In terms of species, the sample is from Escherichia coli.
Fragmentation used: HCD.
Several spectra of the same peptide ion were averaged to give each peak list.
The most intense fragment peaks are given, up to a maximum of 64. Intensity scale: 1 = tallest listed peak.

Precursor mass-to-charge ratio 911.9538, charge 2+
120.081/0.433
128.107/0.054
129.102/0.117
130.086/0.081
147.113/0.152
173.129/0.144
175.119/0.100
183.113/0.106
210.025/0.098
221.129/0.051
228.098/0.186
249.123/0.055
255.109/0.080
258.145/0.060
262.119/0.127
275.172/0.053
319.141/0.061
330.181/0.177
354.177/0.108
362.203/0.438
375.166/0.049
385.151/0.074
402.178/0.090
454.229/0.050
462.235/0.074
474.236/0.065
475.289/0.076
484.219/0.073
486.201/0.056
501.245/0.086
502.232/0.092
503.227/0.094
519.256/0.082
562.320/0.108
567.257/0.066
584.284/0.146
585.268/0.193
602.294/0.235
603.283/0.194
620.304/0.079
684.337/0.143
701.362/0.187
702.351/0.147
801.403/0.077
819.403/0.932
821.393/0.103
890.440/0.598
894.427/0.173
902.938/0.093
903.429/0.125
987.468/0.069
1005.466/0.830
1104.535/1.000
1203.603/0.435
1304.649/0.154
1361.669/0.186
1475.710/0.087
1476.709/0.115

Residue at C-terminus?
Lysine [K].

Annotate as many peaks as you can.
147.113 y1
275.172 y2
362.203 y3
475.289 y4
562.320 y5
819.403 y7
890.440 y8
1005.466 y9
1104.535 y10
1203.603 y11
1304.649 y12
1361.669 y13
1475.710 y14
462.235 b4
519.256 b5
620.304 b6
129.102 y1-H2O
130.086 y1-NH3
258.145 y2-NH3
183.113 b2-H2O
330.181 b3-H2O
501.245 b5-H2O
502.232 b5-NH3
603.283 b6-NH3
701.362 b7-H2O
702.351 b7-NH3
173.129 a2
221.129 internal TF-CO
249.123 internal TF
262.119 internal FN
319.141 internal FNG
120.081 F immonium
1476.709 y14 M+1

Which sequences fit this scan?
VTFNGTVVDAPC[Carbamidomethyl]SISQK
Match confidence: high

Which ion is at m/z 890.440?
The signal at m/z 890.440 corresponds to y8, namely the last 8 residues (APCSISQK), charge 1+.

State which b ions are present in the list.
b4, b5 and b6.